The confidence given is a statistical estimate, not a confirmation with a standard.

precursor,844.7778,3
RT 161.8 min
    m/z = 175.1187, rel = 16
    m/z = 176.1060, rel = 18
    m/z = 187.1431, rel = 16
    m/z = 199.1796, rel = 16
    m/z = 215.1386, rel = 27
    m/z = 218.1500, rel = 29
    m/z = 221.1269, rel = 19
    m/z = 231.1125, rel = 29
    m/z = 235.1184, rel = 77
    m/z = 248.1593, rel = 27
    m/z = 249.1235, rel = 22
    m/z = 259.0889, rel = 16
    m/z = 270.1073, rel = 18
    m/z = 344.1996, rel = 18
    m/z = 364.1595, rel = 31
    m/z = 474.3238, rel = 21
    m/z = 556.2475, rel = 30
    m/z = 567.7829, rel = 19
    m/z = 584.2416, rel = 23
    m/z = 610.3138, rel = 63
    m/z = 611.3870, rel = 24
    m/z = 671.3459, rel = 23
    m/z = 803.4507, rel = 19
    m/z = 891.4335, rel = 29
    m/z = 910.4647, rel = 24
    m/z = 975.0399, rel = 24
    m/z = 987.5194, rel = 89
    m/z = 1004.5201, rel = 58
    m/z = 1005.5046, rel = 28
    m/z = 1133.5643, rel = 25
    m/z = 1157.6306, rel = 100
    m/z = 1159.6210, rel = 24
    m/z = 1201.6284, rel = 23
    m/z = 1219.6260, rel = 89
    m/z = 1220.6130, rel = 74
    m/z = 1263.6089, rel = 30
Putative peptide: GYPHEPPLLEEIGINFDHIITK, 90%
Modifications: none
Formula: C118H178N28O34
Theoretical neutral mass: 2531.3060 Da
Protein match: Protein transport protein YIP1 (YIP1, P53039)
Location: 66-87
Species: Saccharomyces cerevisiae
Precursor neutral mass: 2531.312 Da
Peak annotations:
- 248.1593: y2
- 364.1595: internal PHE
- 474.3238: y4
- 556.2475: a5
- 584.2416: b5
- 611.3870: y5
- 671.3459: internal PHEPPL
- 891.4335: b8
- 975.0399: y17++
- 987.5194: y8
- 1004.5201: b9
- 1133.5643: b10
- 1157.6306: y10

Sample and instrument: This sample is of Saccharomyces cerevisiae origin. The sample: material: whole cell lysate, affinity pulldown eluate; medium: YPD; time: mid-exponential phase. Proteins were digested with trypsin. The peptides were measured on Q Exactive.